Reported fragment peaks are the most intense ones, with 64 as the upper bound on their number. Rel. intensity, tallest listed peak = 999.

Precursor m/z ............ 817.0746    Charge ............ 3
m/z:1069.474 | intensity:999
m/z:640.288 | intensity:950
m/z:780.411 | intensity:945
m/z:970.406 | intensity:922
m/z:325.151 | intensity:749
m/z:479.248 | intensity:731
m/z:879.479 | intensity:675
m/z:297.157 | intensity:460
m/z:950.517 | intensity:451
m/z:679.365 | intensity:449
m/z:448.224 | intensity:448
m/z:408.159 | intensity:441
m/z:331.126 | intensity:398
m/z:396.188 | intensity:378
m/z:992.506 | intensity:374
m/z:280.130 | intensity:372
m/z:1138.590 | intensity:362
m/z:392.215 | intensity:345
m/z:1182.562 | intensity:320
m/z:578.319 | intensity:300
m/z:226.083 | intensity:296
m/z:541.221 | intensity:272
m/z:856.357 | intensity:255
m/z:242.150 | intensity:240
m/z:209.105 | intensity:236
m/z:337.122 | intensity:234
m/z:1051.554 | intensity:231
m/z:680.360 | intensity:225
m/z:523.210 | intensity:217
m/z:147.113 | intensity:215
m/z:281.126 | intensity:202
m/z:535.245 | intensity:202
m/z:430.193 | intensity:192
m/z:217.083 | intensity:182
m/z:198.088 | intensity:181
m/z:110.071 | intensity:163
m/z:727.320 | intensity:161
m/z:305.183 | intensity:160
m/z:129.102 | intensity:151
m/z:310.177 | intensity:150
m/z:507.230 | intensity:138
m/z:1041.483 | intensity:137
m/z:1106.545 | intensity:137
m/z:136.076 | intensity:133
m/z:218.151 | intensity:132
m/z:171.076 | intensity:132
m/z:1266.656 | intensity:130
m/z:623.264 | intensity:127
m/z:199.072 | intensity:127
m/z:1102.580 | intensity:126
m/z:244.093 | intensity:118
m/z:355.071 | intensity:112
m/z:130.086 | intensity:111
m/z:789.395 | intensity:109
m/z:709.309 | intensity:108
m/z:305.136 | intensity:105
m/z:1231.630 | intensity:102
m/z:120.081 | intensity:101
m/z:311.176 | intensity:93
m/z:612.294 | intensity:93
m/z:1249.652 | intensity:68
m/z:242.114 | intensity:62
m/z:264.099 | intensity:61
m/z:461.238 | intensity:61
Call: HANSMVSENVIQSTAVTTVSSGTK selected as M+1, 90%
Molecular formula: C100H170N30O39S; Explained intensity: 68%; Bonds covered: 19 of 23; Protein match: Aminoacyl tRNA synthase complex-interacting multifunctional protein 1 (AIMP1, Q12904); Protein positions: 87-110; Protein's organism: Homo sapiens; Order not shown by the fragments: H1-A2, N3-M5, G22-T23
What each peak is:
147.113 → y1
305.183 → y3
392.215 → y4
479.248 → y5
578.319 → y6
679.365 → y7
780.411 → y8
879.479 → y9
950.517 → y10
1051.554 → y11
1138.590 → y12
1266.656 → y13
209.105 → b2
541.221 → b5
640.288 → b6
727.320 → b7
856.357 → b8
970.406 → b9
1069.474 → b10
535.245 → b10²⁺
1182.562 → b11
129.102 → y1-H2O
130.086 → y1-NH3
461.238 → y5-H2O
305.136 → b3-H2O
523.210 → b5-H2O
623.264 → b6-NH3
709.309 → b7-H2O
612.294 → a6
1041.483 → a10
199.072 → int SE-H2O
217.083 → int SE
226.083 → int EN-H2O
242.150 → int IQ
244.093 → int EN
331.126 → int SEN
430.193 → int VSEN
110.071 → imm. H

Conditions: This sample is of Homo sapiens origin. Fragmentation technique: HCD.